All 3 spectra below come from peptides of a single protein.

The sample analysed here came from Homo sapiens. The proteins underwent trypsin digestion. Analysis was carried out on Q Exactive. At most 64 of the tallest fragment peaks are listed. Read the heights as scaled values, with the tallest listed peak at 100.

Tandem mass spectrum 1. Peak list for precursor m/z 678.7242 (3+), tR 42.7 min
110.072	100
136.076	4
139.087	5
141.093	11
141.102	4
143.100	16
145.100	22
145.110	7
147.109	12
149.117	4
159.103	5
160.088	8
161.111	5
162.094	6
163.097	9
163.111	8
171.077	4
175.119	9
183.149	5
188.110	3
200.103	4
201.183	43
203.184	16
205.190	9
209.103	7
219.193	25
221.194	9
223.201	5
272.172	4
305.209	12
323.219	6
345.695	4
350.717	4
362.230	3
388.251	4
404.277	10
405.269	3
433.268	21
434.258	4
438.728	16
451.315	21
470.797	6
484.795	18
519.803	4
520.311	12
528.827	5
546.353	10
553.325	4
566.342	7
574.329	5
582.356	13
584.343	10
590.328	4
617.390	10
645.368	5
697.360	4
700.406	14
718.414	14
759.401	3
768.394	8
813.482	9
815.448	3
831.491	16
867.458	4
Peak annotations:
m/z 110.072: H immonium
m/z 305.209: intact tag
m/z 405.269: a1
m/z 433.268: b1
m/z 451.315: y1
m/z 484.795: b6++
m/z 520.311: b7++
m/z 546.353: b2
m/z 582.356: y2
m/z 584.343: b8++
m/z 617.390: b3
What it could be:
1. [iTRAQ8plex]-QIATLHAQVADMK[iTRAQ8plex] (firm, 99%)

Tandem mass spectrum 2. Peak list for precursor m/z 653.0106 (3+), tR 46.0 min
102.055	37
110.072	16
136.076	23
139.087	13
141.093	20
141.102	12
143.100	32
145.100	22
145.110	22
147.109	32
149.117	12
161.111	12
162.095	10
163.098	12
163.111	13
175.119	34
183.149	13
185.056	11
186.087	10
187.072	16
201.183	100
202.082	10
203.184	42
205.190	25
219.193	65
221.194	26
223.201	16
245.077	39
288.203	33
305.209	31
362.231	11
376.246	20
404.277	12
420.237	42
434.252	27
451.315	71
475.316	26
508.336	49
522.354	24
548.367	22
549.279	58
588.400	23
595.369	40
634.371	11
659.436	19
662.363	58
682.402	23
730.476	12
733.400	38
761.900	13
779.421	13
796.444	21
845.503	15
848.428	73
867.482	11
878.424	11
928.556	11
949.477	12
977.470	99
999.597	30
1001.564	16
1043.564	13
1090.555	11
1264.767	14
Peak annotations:
m/z 102.055: E immonium
m/z 305.209: intact tag
m/z 420.237: b1
m/z 451.315: y1
m/z 508.336: y2
m/z 549.279: b2
m/z 595.369: y3
m/z 634.371: a3
m/z 662.363: b3
m/z 682.402: y4
m/z 733.400: b4
m/z 779.421: y5-NH3
m/z 796.444: y5
m/z 848.428: b5
m/z 867.482: y6
m/z 949.477: a6
m/z 977.470: b6
m/z 1090.555: b7
What it could be:
1. [iTRAQ8plex]-DELADEIANSSGK[iTRAQ8plex] (firm, 99%)

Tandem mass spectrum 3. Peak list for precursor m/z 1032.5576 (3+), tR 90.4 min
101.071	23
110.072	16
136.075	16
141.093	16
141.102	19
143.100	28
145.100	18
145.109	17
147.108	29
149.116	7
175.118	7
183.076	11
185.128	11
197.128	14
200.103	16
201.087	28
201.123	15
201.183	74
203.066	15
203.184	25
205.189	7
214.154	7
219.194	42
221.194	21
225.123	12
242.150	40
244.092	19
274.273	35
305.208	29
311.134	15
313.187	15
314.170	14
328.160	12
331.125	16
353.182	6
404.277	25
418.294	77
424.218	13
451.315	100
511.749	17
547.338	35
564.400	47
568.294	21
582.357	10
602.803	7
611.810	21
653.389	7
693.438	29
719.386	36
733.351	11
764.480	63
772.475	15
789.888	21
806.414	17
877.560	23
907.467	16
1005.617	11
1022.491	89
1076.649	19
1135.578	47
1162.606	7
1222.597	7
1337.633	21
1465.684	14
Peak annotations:
m/z 101.071: Q immonium
m/z 183.076: internal AE-H2O
m/z 185.128: internal IA
m/z 200.103: internal QA
m/z 201.087: internal AE
m/z 201.123: internal LS
m/z 203.066: internal DS
m/z 214.154: internal QI-CO
m/z 242.150: internal QI
m/z 244.092: internal DQ
m/z 305.208: intact tag
m/z 313.187: internal QIA
m/z 314.170: internal IAE
m/z 328.160: internal QAQ
m/z 331.125: internal SDQ
m/z 418.294: b1
m/z 451.315: y1
m/z 547.338: b2
m/z 564.400: y2
m/z 693.438: y3
m/z 719.386: b4
m/z 764.480: y4
m/z 806.414: b5
m/z 877.560: y5
m/z 907.467: b6
m/z 1005.617: y6
m/z 1022.491: b7
m/z 1076.649: y7
m/z 1135.578: b8
m/z 1222.597: b9
m/z 1337.633: b10
m/z 1465.684: b11
What it could be:
1. [iTRAQ8plex]-LEGDSTDLSDQIAELQAQIAELK[iTRAQ8plex] (firm, 99%)

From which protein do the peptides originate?
Myosin-9 (MYH9, P35579).